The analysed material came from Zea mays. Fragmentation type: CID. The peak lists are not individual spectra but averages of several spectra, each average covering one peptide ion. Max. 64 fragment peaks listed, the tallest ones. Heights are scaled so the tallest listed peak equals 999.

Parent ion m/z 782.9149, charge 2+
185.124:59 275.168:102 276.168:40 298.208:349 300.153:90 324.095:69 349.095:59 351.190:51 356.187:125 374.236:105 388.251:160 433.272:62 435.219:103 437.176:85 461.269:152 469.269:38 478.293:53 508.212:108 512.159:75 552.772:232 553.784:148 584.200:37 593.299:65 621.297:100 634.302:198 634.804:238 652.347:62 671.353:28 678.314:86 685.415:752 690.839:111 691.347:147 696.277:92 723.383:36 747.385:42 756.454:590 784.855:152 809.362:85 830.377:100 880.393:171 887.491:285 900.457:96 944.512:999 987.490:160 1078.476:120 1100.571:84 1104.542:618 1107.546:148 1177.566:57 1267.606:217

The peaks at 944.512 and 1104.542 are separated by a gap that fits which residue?
It works out to 160.030, which fits cysteine (C) with carbamidomethylation (residue mass 160.031).

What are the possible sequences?
ALLYC(cam)GMAPTVLAGK
ID confidence: 99%
Next best: none

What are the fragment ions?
{"y10": 944.51, "y7": 685.42, "y11": 1104.54, "y8": 756.45, "b3": 298.21, "y9": 887.49, "y12^2+i": 634.80, "y11^2": 552.77, "y12": 1267.61, "y12^2": 634.30, "b8": 880.39, "y4": 388.25, "b4": 461.27, "y13^2+i": 691.35, "b10": 1078.48, "y13^2": 690.84, "y3": 275.17, "b5": 621.30, "b6": 678.31, "LYC(cam) internal": 437.18, "b7": 809.36, "YC(cam)GM internal": 512.16, "YC(cam) internal": 324.10, "a5": 593.30, "a4": 433.27, "b2": 185.12, "C(cam)GM internal": 349.10, "b11": 1177.57, "y14^2": 747.39, "y3+i": 276.17}

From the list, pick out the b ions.
b2, b3, b4, b5, b6, b7, b8, b10 and b11.

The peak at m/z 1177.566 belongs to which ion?
The signal at m/z 1177.566 is annotated b11: the first 11 residues (ALLYCGMAPTV), charge 1+.